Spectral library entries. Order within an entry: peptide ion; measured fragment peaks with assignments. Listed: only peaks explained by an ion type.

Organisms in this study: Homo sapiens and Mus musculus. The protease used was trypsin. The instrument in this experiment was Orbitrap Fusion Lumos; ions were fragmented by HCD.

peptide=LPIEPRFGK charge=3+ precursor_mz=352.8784
147.113 [0.037] [y_1]  183.149 [0.654] [a_2]  186.124 [0.014] [y_2-H2O]
204.134 [0.024] [y_2]  211.144 [0.207] [b_2]  215.139 [0.156] [internal IE-CO]
243.134 [0.084] [internal IE]  254.161 [0.052] [internal PR]  294.168 [0.025] [y_5-NH3++]
302.682 [0.241] [y_5++]  315.184 [0.105] [y_8+++]  340.187 [0.108] [internal PIE]
351.203 [0.036] [y_3]  358.198 [0.102] [y_6-H2O++]  367.203 [0.026] [y_6++]
423.745 [0.056] [y_7++]  458.251 [0.036] [internal PRFG]  472.272 [0.063] [y_8++]
490.278 [0.018] [y_4-NH3]  507.304 [0.026] [y_4]  587.332 [0.053] [y_5-NH3]
604.357 [1.000] [y_5]  715.389 [0.073] [y_6-H2O]  733.399 [0.371] [y_6]
829.459 [0.018] [y_7-NH3]  846.482 [0.298] [y_7]
Confidence: secure, 99%

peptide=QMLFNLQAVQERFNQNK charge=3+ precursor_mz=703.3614
147.113 [0.159] [y_1]  232.112 [0.124] [a_2]  242.096 [0.098] [b_2-H2O]
260.106 [0.152] [b_2]  261.157 [0.127] [y_2]  262.119 [0.100] [internal FN]
356.164 [0.134] [b_3-NH3]  373.191 [0.112] [b_3]  375.203 [0.116] [internal LFN]
581.802 [0.117] [y_9++]  617.320 [0.164] [y_10++]  672.837 [0.122] [y_11-NH3++]
681.350 [0.361] [y_11++]  697.359 [1.000] [p-H2O+++]  729.376 [0.118] [b_6-H2O]
730.363 [0.077] [b_6-NH3]  737.892 [0.325] [y_12++]  786.401 [0.110] [y_13-NH3++]
794.914 [0.607] [y_13++]  851.429 [0.072] [b_14-H2O++]  859.934 [0.182] [y_14-NH3++]
868.448 [0.629] [y_14++]  916.477 [0.096] [y_15-NH3++]  924.989 [0.460] [y_15++]
990.507 [0.101] [y_16++]  1046.505 [0.068] [y_8-NH3]  1063.528 [0.207] [y_8]
1162.595 [0.123] [y_9]  1216.603 [0.077] [y_10-NH3]  1233.632 [0.144] [y_10]
1361.691 [0.095] [y_11]
Confidence: secure, 99%